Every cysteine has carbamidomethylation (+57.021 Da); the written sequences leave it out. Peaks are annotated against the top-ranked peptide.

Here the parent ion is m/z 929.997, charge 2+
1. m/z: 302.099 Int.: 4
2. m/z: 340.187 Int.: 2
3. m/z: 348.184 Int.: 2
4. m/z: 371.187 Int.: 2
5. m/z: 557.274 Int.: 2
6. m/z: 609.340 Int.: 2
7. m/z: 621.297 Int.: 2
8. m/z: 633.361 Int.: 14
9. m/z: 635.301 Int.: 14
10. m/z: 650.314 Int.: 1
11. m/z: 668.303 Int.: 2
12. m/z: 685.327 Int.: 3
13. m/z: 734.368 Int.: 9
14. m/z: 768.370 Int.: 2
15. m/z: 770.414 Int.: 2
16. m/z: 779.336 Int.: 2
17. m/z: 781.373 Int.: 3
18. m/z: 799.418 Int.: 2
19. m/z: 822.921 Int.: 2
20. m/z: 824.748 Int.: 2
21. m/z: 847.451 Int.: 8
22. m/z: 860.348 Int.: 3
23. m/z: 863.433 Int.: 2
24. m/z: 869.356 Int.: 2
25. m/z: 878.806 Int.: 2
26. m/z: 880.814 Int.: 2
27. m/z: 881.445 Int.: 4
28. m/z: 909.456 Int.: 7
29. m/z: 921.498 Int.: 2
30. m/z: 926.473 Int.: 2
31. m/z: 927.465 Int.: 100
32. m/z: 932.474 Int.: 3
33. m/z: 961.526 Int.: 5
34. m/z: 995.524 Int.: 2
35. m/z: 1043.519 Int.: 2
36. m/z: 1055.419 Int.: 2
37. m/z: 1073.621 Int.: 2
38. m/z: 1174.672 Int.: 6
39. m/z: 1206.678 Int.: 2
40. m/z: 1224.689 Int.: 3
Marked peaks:
mz,ion
348.18,y4
635.30,y7
734.37,y8
847.45,y9
1073.62,y11
1174.67,y12
822.92,y16^2+
557.27,b5
685.33,b6
1224.69,b11
668.30,b6-17
768.37,b7-18
881.45,b8-18
995.52,b9-17
1206.68,b11-18
921.50,precursor-17^2+
Best candidate: TLNNNQTLILVGETGSGK, 90%
Formula: C78H135N23O29; Monoisotopic mass: 1857.9796 Da; Cleavages seen: 8 of 17

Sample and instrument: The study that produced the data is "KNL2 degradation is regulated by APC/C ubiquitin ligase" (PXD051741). organism=Arabidopsis thaliana. Proteins were cut into peptides with trypsin. The measurements were made on maXis.